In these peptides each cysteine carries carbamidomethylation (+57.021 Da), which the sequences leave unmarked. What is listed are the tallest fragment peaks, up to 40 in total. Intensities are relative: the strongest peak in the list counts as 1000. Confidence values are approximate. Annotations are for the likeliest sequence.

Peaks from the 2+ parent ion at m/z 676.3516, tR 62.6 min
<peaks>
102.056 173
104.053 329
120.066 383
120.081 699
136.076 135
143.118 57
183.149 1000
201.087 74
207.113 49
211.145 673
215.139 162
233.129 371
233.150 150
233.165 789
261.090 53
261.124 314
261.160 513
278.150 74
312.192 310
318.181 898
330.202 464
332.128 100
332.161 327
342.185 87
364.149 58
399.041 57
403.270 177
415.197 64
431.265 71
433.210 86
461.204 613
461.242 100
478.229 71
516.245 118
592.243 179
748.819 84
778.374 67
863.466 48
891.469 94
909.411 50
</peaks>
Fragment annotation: 120.066 = y1, 233.150 = y2, 330.202 = y3, 461.242 = y4, 261.160 = b2, 318.181 = b3, 431.265 = b4, 891.469 = b8, 102.056 = y1-H2O, 215.139 = y2-H2O, 312.192 = y3-H2O, 233.165 = a2, 403.270 = a4, 863.466 = a8, 183.149 = internal LP-CO, 201.087 = internal AE, 211.145 = internal LP, 233.129 = internal PY-CO, 261.090 = internal EM, 261.124 = internal PY, 332.128 = internal AEM, 332.161 = internal PYA, 342.185 = internal MPL, 364.149 = internal YAE, 461.204 = internal PYAE, 592.243 = internal PYAEM, 104.053 = Imm-M, 120.081 = Imm-F, 136.076 = Imm-Y
Rank 1: FLGLPYAEMPLT 99%
Calculated mass: 1350.6894 Da | Explained intensity: 92% | Bonds covered: 7 of 11 | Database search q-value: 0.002 | Measured neutral mass: 1350.689 Da | Cleavage: one end was not made by the enzyme | Order not shown by the fragments: F1-L2, P5-E8

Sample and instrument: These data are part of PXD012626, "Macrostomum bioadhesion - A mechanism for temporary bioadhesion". The analysed material came from Macrostomum lignano. Conditions of this sample: strain: DV1. The proteins had been digested by trypsin. Instrument: Q Exactive, HCD.